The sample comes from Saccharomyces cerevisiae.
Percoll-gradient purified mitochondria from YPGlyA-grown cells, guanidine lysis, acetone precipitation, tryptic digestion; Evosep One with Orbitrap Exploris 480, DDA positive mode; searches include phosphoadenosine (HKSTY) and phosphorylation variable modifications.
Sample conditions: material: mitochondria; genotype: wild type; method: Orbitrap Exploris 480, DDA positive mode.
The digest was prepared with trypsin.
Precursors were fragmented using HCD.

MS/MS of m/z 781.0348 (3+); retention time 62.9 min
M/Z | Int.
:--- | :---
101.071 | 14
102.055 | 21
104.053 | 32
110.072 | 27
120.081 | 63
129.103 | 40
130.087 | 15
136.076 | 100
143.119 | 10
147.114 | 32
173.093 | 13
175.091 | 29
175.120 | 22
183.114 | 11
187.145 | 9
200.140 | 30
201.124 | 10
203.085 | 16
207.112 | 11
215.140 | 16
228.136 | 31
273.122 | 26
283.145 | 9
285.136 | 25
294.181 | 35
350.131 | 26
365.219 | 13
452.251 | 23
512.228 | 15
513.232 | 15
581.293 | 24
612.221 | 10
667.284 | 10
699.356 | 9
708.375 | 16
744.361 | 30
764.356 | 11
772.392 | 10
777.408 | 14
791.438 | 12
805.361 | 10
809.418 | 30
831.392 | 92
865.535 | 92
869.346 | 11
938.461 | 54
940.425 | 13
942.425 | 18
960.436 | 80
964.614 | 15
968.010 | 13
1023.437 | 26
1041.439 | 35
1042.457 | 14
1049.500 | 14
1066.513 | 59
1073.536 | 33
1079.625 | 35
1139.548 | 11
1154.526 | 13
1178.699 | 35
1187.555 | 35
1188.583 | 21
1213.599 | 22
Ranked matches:
1) MAM[Oxidation]FDKEATINLESYESAFK	probable, 95%
Molecular formula: C103H157N23O35S2 | Calculated monoisotopic mass: 2340.0654 Da | Order not fixed by the main ion series: M1-A2, M3-D5, K6-E7, A8-T9
Labelled peaks: imm E = 102.055, imm M = 104.053, imm F = 120.081, y1-H2O = 129.103, y1-NH3 = 130.087, imm Y = 136.076, y1 = 147.114, AT internal = 173.093, a2 = 175.091, y3++ = 183.114, TI-CO internal = 187.145, IN-CO internal = 200.140, b2 = 203.085, TI internal = 215.140, IN internal = 228.136, y2 = 294.181, y3 = 365.219, y4 = 452.251, y5 = 581.293, b5 = 612.221, y6 = 744.361, b7-CH4SO = 805.361, y7 = 831.392, b7 = 869.346, y8-H2O = 942.425, y8 = 960.436, b9-H2O = 1023.437, b9 = 1041.439, y9 = 1073.536, b10 = 1154.526, y10 = 1187.555